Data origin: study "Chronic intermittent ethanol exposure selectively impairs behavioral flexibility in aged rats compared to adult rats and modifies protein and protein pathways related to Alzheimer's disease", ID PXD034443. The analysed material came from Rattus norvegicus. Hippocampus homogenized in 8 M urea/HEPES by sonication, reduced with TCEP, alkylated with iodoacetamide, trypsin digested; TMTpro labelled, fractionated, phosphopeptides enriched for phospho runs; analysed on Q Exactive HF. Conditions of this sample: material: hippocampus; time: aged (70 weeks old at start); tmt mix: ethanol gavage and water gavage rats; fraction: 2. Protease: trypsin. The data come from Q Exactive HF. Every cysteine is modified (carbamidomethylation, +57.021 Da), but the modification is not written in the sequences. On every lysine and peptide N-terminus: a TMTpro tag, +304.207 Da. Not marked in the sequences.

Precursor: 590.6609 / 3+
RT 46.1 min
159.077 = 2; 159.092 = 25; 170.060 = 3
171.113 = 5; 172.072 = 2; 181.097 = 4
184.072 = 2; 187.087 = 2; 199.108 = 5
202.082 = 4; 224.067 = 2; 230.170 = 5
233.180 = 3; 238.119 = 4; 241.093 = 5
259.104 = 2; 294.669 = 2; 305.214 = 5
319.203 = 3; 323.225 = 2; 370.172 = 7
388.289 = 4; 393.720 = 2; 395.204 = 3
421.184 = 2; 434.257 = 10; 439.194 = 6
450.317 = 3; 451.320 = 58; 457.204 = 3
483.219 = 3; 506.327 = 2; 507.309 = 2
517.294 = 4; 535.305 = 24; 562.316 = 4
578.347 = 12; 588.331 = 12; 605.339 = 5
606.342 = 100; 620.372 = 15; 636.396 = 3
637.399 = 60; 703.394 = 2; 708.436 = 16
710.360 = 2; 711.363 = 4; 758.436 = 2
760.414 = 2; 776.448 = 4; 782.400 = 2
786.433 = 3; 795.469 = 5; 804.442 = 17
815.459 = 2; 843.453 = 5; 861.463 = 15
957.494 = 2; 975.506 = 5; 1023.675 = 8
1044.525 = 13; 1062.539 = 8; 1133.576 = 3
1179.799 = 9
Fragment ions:
451.32  y1
637.40  y2
319.20  y2(2+)
708.44  y3
795.47  y4
434.26  b1
535.31  b2
606.34  b3
703.39  b4
804.44  b5
861.46  b6
975.51  b7
1062.54  b8
1133.58  b9
620.37  y2-NH3
517.29  b2-H2O
588.33  b3-H2O
786.43  b5-H2O
843.45  b6-H2O
957.49  b7-H2O
1044.53  b8-H2O
507.31  a2
578.35  a3
776.45  a5
159.08  TG internal
171.11  PT-CO internal
172.07  GN internal
181.10  PT-H2O internal
184.07  NS-H2O internal
199.11  PT internal
202.08  NS internal
241.09  GNS-H2O internal
259.10  GNS internal
370.17  PTGN internal
457.20  PTGNS internal
159.09  imm(W)
305.21  intact tag
Hits:
1. ETAPTGNSAWK (confident, 99%)
Modified residues: only the fixed ones | Molecular formula: C66[13C]14H126N16[15N]4O24 | Calculated mass: 1768.9605 Da | Matched intensity: 84% | Bonds covered: 10 of 10 | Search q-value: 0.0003 | Source protein: CRACD like (Cracdl, A0A8I6AQQ3) | Position in protein: 72-82